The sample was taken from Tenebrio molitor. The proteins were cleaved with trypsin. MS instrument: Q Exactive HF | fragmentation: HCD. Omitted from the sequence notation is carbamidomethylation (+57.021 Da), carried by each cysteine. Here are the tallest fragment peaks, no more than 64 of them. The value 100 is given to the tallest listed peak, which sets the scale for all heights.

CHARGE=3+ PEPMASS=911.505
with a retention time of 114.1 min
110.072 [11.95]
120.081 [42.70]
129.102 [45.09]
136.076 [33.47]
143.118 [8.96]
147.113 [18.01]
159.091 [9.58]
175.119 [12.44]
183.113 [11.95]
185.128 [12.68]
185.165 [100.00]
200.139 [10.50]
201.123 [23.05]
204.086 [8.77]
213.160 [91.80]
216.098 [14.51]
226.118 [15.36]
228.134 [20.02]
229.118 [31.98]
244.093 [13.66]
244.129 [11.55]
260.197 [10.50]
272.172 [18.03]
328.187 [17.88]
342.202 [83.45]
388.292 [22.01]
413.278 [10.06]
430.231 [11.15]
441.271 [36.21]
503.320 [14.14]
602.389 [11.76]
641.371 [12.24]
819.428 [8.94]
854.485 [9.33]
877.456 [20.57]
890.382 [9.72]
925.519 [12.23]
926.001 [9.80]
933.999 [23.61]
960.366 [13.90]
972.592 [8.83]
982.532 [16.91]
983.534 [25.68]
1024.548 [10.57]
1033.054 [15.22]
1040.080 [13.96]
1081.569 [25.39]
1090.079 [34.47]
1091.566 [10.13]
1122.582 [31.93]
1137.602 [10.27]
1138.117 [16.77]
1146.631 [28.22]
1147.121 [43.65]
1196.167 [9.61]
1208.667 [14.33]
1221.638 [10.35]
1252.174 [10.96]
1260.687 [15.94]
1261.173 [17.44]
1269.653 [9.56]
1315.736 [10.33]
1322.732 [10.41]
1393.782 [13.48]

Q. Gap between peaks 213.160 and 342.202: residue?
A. The spacing comes out at 129.042. That corresponds to glutamate (E), residue mass 129.043.

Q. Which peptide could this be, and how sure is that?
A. IVEVLNTNTQNLANHVQEIVDKLK
Match confidence: 99%
Could also be: none

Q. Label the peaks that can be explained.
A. immonium H (110.07) | y1-18 (129.10) | y1 (147.11) | int(LA) (185.13) | a2 (185.17) | int(LN-28) (200.14) | int(VE-28) (201.12) | b2 (213.16) | int(NT) (216.10) | int(LN) (228.13) | int(VE) (229.12) | int(DK) (244.13) | y2 (260.20) | int(VEV) (328.19) | b3 (342.20) | y3 (388.29) | a4 (413.28) | b4 (441.27) | y4 (503.32) | y5 (602.39) | y16(2+) (925.52) | y17(2+) (982.53) | y18-17(2+) (1024.55) | y18(2+) (1033.05) | y19-17(2+) (1081.57) | y19(2+) (1090.08) | y20-17(2+) (1138.12) | y20(2+) (1146.63) | y22-17(2+) (1252.17) | y22(2+) (1260.69) | y12 (1393.78)

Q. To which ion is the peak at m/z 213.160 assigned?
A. The peak at m/z 213.160 is the ion b2, which here means the first 2 residues (IV), charge 1+.

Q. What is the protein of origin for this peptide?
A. Uncharacterized protein (GEV33_012018, A0A8J6L419), residues 62 to 85 (other genes whose proteins hold it: 1).

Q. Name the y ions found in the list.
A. y1, y2, y3, y4, y5, y12, y16, y17, y18, y19, y20 and y22.

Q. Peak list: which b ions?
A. b2, b3 and b4.